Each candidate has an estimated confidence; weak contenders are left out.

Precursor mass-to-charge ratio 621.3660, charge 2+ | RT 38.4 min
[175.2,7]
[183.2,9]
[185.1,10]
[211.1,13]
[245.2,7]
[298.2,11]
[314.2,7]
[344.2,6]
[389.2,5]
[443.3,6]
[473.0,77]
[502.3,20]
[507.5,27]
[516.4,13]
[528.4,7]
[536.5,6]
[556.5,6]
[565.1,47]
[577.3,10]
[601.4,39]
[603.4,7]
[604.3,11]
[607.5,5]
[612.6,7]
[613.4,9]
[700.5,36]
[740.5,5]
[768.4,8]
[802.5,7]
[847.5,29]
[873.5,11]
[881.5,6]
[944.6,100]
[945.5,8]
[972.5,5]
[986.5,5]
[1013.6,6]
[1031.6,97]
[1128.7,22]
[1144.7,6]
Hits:
  LPSPFVVIVDR [99%]
Molecular formula: C59H96N14O15 | Calculated mass: 1240.7180 Da | Share of listed intensity explained: 80% | Cleavages seen: 9 of 10 | Measured neutral mass: 1240.717 Da
Annotated peaks: y1 at 175.2, y3 at 389.2, y4 at 502.3, y5 at 601.4, y6 at 700.5, y7 at 847.5, y8 at 944.6, y8++ at 473.0, y9 at 1031.6, y9++ at 516.4, y10 at 1128.7, y10++ at 565.1, b2 at 211.1, b3 at 298.2, b7 at 740.5, y9-H2O at 1013.6, y9-H2O++ at 507.5, a2 at 183.2, p-H2O++ at 612.6, y8 iso1 at 945.5

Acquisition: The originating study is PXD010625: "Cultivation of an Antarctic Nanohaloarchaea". The sample: run type: fraction series; organism: Candidatus Nanohaloarchaeum antarcticus with Halorubrum lacusprofundi (enrichment co-culture); material: cells (whole cell protein extract); extract: SDS-PAGE gel slice, in-gel trypsin digest; fraction: gel slice below 52 kDa. The protein sample was treated with trypsin for digestion. Recorded on Orbitrap Fusion Lumos. MS2 resolution: low (0.5 m/z tolerance).